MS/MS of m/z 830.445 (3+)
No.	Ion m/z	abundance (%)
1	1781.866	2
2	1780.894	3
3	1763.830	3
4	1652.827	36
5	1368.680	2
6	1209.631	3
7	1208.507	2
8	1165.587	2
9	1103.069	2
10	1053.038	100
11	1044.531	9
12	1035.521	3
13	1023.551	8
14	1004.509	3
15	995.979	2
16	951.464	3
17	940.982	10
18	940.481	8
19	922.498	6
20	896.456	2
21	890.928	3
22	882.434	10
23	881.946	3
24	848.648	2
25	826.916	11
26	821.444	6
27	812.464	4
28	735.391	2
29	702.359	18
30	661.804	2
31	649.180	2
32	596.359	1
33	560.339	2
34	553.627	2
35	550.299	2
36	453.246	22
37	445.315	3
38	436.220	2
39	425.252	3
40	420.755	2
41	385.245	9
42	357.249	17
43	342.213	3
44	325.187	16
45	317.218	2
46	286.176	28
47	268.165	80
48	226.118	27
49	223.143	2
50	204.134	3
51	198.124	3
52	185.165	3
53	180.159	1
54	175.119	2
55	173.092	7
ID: ATLVPQVQPSTSAWTTNFDKIGK
Posterior probability: 99%
Modifications: none | Molecular formula: C112H177N29O35 | Calculated mass: 2488.2962 Da | Intensity explained: 84% | Precursor neutral mass: 2488.313 Da | Order not shown by the fragments: A1-T2, P9-W14, N17-F18, G22-K23
What each peak is:
204.134,y2
317.218,y3
445.315,y4
560.339,y5
821.444,y7
922.498,y8
1023.551,y9
1652.827,y15
826.916,y15++
1780.894,y16
940.481,y17++
1004.509,y18++
1053.038,y19++
173.092,b2
286.176,b3
385.245,b4
881.946,y16-H2O++
882.434,y16-NH3++
1044.531,y19-NH3++
268.165,b3-H2O
357.249,a4
198.124,internal PQ-CO
226.118,internal PQ
325.187,internal VPQ
453.246,internal PQVQ
550.299,internal PQVQP
940.982,y17++ M+1

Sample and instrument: Organism: Homo sapiens. Sample conditions: strain: HEK293T; material: cells. The sample was digested using trypsin. Fragmentation | HCD.